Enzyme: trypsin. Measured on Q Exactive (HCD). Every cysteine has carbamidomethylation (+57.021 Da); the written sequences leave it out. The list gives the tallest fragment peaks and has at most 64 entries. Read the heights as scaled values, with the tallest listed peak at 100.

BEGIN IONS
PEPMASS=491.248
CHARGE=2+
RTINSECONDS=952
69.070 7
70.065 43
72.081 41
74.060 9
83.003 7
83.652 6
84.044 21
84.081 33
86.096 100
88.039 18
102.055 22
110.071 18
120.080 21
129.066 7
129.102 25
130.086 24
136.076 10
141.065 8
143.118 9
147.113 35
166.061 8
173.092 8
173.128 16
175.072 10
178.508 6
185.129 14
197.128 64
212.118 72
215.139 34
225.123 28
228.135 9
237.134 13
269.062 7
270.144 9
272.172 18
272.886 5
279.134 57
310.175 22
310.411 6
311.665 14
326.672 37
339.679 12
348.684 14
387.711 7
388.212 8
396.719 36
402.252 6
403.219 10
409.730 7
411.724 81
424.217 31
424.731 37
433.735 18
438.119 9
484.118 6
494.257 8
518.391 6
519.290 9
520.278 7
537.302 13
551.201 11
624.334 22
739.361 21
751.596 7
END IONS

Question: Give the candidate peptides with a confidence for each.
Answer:
  ELDSINYK, probability 0.99

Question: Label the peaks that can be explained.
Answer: 86.096 [imm L/I], 147.113 [y1+], 215.139 [a2+], 84.081 [imm K-NH3], 424.217 [y3+], 225.123 [b2-H2O+], 129.102 [y1-H2O+], 130.086 [y1-NH3+], 310.175 [y2+], 102.055 [a1+], 624.334 [y5+], 84.044 [imm E-H2O], 739.361 [y6+], 88.039 [imm D], 537.302 [y4+], 136.076 [imm Y], 519.290 [y4-H2O+], 520.278 [y4-NH3+]

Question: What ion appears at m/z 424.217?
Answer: The signal at m/z 424.217 is annotated y3+: the last 3 residues (NYK), charge 1+.